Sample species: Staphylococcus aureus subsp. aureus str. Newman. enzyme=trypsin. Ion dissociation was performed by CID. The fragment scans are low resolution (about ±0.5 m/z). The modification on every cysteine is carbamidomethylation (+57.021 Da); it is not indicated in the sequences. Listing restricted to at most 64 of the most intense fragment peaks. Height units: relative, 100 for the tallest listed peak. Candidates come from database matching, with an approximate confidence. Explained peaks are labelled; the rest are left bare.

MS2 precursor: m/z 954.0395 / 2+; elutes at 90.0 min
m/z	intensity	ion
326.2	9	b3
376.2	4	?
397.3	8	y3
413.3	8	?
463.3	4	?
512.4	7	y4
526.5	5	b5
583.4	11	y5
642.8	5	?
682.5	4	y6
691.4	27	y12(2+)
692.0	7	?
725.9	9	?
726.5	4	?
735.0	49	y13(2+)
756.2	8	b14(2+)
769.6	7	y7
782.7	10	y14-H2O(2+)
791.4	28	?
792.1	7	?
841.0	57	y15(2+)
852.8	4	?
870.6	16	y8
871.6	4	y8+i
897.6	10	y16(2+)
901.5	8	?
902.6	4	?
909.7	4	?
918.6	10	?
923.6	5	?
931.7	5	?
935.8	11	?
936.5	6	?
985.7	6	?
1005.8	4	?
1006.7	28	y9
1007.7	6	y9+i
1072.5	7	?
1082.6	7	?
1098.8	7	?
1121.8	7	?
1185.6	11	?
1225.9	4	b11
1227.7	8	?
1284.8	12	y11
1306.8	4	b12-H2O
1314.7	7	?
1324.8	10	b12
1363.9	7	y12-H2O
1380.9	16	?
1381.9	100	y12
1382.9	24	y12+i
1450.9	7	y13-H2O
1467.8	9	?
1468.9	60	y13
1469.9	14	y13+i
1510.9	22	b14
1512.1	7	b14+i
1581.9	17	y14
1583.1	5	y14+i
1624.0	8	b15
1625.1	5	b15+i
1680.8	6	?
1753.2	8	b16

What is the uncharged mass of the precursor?
Taking the proton mass 1.00728 off the m/z and then multiplying by 2 gives 1906.064 Da.

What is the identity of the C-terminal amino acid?
K = lysine.

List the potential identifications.
#1 LLVISPYDK[+8.0142]TSVADIEK[+8.0142] (confidence 0.99)

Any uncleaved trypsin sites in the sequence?
None.

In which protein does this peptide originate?
Ribosome-recycling factor (frr, A6QGF9), residues 63 to 79.

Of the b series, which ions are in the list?
b3, b5, b11, b12, b14, b15 and b16.

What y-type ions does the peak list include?
y3, y4, y5, y6, y7, y8, y9, y11, y12, y13, y14, y15 and y16.